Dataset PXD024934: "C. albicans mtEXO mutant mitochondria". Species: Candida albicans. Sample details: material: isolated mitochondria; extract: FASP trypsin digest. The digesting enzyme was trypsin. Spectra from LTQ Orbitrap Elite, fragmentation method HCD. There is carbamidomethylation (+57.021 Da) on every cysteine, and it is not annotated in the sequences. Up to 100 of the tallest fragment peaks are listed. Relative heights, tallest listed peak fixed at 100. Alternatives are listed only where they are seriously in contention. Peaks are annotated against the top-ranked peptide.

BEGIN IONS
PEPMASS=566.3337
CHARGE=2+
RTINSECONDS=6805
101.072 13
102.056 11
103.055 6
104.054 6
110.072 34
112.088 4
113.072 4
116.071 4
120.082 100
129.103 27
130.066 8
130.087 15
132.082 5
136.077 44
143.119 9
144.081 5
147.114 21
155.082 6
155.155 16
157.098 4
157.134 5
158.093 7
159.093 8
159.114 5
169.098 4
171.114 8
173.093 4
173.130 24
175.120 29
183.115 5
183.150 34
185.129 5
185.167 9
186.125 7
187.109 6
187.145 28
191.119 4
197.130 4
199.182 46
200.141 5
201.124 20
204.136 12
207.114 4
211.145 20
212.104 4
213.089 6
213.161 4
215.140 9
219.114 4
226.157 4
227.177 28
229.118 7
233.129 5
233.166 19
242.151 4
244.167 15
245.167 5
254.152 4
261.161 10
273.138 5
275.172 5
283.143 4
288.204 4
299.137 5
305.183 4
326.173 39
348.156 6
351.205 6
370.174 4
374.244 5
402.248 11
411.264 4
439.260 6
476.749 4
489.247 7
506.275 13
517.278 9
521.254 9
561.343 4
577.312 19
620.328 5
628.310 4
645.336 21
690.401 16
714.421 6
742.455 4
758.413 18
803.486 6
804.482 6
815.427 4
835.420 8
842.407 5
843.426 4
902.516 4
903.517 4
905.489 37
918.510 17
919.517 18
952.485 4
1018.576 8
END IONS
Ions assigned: y1 +R (175.120), y3 +LN (402.248), y4 +D (517.278), y5 +Q (645.336), y6 +L (758.413), y7 +F (905.489), y8 +L (1018.576), b2 +IL (227.177), b3 +F (374.244), y1-NH3 (158.093), y5-NH3 (628.310), a2 (199.182), imm(Q) (101.072), imm(R-NH3) (112.088), imm(F) (120.082)
Sequence: ILFLQDLNR
Confidence: 99%
PTMs: none; Theoretical neutral mass: 1130.6448 Da; Matched intensity: 30%; Cleavages seen: 7 of 8; Protein match: Jem1p (JEM1, A0A1D8PIB5); Residues: 361-369; Measured neutral mass: 1130.653 Da; Order not fixed by the main ion series: L7-N8